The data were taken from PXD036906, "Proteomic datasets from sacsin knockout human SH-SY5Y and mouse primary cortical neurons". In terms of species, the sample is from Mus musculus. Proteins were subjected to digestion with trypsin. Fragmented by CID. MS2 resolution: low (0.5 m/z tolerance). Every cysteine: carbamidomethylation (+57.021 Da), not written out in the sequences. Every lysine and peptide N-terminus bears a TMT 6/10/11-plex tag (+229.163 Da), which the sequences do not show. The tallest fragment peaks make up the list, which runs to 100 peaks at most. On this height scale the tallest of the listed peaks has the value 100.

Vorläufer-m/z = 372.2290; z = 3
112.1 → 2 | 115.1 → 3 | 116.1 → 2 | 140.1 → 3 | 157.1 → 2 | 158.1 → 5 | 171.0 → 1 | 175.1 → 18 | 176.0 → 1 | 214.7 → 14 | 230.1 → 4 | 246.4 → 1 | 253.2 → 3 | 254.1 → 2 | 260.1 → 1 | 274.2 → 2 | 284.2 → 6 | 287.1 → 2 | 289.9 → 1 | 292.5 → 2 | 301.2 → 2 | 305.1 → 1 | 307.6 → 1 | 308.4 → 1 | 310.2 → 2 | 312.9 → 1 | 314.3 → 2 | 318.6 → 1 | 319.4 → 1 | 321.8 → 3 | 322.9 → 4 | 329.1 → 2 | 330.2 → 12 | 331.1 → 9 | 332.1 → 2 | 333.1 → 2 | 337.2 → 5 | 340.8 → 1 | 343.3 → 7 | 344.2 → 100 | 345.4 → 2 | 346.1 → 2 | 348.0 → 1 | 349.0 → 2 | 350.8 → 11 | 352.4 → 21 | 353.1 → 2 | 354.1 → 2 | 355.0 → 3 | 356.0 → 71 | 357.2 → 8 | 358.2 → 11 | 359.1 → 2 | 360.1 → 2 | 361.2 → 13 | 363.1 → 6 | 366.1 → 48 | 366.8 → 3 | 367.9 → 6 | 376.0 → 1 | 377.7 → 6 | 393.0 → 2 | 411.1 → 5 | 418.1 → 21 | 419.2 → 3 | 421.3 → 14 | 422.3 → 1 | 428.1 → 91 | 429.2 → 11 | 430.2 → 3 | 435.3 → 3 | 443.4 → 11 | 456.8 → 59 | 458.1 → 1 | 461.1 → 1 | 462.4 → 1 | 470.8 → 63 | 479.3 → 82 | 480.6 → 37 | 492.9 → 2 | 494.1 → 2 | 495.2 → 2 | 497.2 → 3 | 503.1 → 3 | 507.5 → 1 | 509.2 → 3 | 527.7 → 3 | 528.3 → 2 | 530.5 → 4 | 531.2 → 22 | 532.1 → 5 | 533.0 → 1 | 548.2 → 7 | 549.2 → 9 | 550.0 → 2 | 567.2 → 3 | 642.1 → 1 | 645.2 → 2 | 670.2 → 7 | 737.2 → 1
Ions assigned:
m/z 344.2: b4++
m/z 428.1: y4
m/z 470.8: b7++
m/z 366.1: precursor-H2O+++
m/z 531.2: b3
m/z 418.1: b2
m/z 175.1: y1
m/z 214.7: y4++
m/z 421.3: b6++
m/z 361.2: b1
m/z 429.2: y4 isotope
m/z 331.1: y3
m/z 377.7: y7++
m/z 532.1: b3 isotope
m/z 419.2: b2 isotope
m/z 274.2: y2
Peptide call: MGLRPGVR
Certainty: confident
Modified residues: only the fixed ones
Theoretical neutral mass: 1113.6644 Da
Mass error: +0.7 ppm
Intensity explained: 46%
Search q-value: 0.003
Taxon: Mus musculus
Measured neutral mass: 1113.665 Da